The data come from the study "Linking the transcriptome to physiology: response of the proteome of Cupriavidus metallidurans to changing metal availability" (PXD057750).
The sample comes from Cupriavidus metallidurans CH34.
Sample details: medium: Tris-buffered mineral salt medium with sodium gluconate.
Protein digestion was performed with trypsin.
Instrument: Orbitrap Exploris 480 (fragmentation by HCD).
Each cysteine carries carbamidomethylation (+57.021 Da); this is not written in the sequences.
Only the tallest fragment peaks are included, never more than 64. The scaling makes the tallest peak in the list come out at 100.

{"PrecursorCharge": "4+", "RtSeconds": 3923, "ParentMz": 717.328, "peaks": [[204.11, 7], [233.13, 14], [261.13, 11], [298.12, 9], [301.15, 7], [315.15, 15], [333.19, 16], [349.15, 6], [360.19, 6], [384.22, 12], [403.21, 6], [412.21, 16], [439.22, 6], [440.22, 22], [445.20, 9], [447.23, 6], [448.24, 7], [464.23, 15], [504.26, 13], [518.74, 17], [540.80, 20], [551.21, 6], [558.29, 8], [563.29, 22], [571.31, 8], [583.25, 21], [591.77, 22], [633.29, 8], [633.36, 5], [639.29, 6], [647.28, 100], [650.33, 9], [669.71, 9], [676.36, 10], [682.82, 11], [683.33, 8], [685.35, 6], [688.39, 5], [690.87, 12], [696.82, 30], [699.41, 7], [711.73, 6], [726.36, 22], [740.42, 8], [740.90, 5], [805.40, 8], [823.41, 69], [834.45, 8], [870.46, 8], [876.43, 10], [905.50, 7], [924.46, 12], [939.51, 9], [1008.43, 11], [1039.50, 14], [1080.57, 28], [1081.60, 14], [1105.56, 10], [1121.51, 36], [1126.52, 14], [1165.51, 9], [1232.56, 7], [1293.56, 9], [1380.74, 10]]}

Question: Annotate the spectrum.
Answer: 464.23 is y4 | 563.29 is y5 +V | 726.36 is y6 +Y | 823.41 is y7 +P | 412.21 is y7(2+) | 924.46 is y8 +T | 1039.50 is y9 +D | 1126.52 is y10 +S | 440.22 is b4 | 676.36 is b6 +VH | 805.40 is b7 +E | 403.21 is b7(2+) | 876.43 is b8 +A | 518.74 is b9(2+) +C | 1165.51 is b10 +E | 583.25 is b10(2+) | 1293.56 is b11 +Q | 647.28 is b11(2+) | 696.82 is b12(2+) +V | 233.13 is internal PY-CO | 261.13 is internal PY | 349.15 is internal YGQ | 360.19 is internal PYV

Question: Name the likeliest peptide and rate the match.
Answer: RAPDVHEACEQVYGQSDTPYVASMR
Estimated probability: 0.99

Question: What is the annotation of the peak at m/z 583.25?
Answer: m/z 583.25 is labelled b10(2+), which refers to the first 10 residues (RAPDVHEACE), charge 2+.